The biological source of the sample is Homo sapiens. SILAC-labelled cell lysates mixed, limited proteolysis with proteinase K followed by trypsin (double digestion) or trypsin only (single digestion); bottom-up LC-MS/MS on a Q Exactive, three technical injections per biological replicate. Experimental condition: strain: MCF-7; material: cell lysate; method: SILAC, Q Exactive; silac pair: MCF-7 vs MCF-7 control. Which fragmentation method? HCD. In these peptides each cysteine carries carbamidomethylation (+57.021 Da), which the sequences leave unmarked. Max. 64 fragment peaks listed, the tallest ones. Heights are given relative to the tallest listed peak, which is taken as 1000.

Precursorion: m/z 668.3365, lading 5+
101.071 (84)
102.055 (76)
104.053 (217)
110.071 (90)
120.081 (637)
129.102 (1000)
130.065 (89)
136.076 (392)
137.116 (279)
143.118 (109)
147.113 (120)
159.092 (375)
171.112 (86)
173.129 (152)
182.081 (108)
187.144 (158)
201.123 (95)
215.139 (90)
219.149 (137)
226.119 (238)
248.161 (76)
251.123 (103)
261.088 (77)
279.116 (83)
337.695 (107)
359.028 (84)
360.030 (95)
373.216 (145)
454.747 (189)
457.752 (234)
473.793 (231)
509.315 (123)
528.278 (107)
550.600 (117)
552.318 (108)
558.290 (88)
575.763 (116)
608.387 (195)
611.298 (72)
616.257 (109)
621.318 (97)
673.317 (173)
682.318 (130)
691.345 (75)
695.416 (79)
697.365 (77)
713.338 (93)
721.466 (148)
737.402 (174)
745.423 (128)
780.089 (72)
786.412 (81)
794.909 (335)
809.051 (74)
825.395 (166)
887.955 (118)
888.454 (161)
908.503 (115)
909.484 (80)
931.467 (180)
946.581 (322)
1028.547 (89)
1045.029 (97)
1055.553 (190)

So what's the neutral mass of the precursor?
It comes to 3336.646 Da, via (m/z − 1.00728) × 5.

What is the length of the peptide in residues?
It contains 29 residues.

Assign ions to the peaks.
147.113 y1 | 248.161 y2 | 558.290 y4 | 673.317 y5 | 457.752 y7 2+ | 737.402 y12 2+ | 794.909 y13 2+ | 887.955 y14 2+ | 931.467 y15 2+ | 621.318 y15 3+ | 1045.029 y18 2+ | 251.123 b4 2+ | 616.257 b5 | 575.763 b10 2+ | 682.318 b13 2+ | 129.102 y1-H2O | 786.412 y13-NH3 2+ | 226.119 b2-NH3 | 102.055 Imm-E | 104.053 Imm-M | 120.081 Imm-F | 136.076 Imm-Y | 159.092 Imm-W | 888.454 y14 2+ M+1

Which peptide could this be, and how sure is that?
1. KNEEDAGKMFVGGLSWDTSKKDLKDYFTK	99%

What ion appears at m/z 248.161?
What appears at m/z 248.161 is y2, namely the last 2 residues (TK), charge 1+.

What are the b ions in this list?
b4, b5, b10 and b13.

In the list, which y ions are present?
y1, y2, y4, y5, y7, y12, y13, y14, y15 and y18.